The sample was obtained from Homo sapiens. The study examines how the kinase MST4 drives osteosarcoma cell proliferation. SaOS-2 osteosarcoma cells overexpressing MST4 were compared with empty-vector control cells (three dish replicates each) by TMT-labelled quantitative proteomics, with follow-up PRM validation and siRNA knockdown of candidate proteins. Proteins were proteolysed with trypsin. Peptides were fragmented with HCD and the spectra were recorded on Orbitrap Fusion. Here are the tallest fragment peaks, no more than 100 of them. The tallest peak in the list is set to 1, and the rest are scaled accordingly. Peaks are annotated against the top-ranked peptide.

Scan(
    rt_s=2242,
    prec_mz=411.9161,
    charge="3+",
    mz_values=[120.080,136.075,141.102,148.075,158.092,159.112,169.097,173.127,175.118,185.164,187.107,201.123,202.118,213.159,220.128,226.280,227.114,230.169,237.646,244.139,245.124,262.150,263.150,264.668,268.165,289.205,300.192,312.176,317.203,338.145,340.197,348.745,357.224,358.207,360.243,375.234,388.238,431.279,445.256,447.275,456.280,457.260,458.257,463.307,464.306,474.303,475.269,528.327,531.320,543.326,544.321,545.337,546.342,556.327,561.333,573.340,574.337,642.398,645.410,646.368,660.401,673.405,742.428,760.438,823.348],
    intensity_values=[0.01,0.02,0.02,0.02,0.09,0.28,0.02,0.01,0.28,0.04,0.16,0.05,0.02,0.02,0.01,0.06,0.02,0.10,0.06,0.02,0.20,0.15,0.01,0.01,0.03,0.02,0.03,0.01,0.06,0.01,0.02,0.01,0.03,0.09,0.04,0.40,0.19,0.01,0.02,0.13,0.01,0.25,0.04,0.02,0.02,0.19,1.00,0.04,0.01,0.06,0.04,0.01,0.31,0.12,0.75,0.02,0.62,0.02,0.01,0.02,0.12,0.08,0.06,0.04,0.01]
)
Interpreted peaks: 475.27: b3 | 561.33: y5 | 574.34: b4 | 375.23: y3 | 546.34: a4 | 175.12: y1 | 159.11: internal-SV-CO | 457.26: b3-H2O | 245.12: y2-NH3 | 388.24: b2 | 474.30: y4 | 187.11: internal-SV | 262.15: y2 | 447.28: a3 | 556.33: b4-H2O | 660.40: y6 | 230.17: cleaved tag | 358.21: y3-NH3 | 158.09: y1-NH3 | 673.41: b5 | 543.33: y5-H2O | 317.20: b1 | 742.43: b6-H2O | 201.12: internal-IS | 360.24: a2 | 185.16: internal-VI-CO | 760.44: b6 | 357.22: y3-H2O | 300.19: internal-SVI | 169.10: internal-SV-H2O | 213.16: internal-VI | 289.21: a1 | 244.14: y2-H2O | 645.41: a5 | 173.13: internal-IS-CO
Interpretation: [TMT6plex]-SASVVSVISR (prob. 0.99)
Formula: C50[13C]4H97N14[15N]O17
Calculated monoisotopic mass: 1232.7291 Da
From protein: Dolichyl-diphosphooligosaccharide--protein glycosyltransferase subunit DAD1 (DAD1, P61803)
Species: Homo sapiens
Residues the ladder does not order: none